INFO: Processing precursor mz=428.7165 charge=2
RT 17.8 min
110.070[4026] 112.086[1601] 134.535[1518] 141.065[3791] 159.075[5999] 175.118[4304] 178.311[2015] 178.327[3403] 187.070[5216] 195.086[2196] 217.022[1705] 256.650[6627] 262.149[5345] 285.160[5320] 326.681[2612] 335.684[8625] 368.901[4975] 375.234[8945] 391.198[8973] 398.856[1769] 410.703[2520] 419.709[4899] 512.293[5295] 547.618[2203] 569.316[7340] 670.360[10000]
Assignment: GETGHISR (confidence 99%)
Formula: C34H57N13O13
Mass error: -1.7 ppm
Intensity explained: 80%
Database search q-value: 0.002
Precursor neutral mass: 855.418 Da
Cleavage: one end was not made by the enzyme
Residues whose order the peaks leave open: G1-E2
Matched peaks: y_1 at 175.118; y_2 at 262.149; y_3 at 375.234; y_4 at 512.293; y_4^2+ at 256.650; y_5 at 569.316; y_5^2+ at 285.160; y_6 at 670.360; y_6^2+ at 335.684; b_2 at 187.070; y_6-18^2+ at 326.681; y_7-18^2+ at 391.198; a_2 at 159.075; precursor-18^2+ at 419.709; internal-GH at 195.086; imm(H) at 110.070; imm(R-17) at 112.086

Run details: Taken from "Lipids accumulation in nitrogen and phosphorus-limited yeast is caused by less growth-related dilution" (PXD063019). Species in the dataset: Yarrowia lipolytica and Rhodotorula toruloides. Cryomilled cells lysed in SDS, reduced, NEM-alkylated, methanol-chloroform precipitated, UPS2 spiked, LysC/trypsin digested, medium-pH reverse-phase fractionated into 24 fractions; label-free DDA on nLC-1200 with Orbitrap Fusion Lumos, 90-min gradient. The sample: strain: IFO0880; material: cells; method: label-free data-dependent acquisition, Orbitrap Fusion Lumos. Proteins were proteolysed with trypsin. Fragment ions were generated by HCD.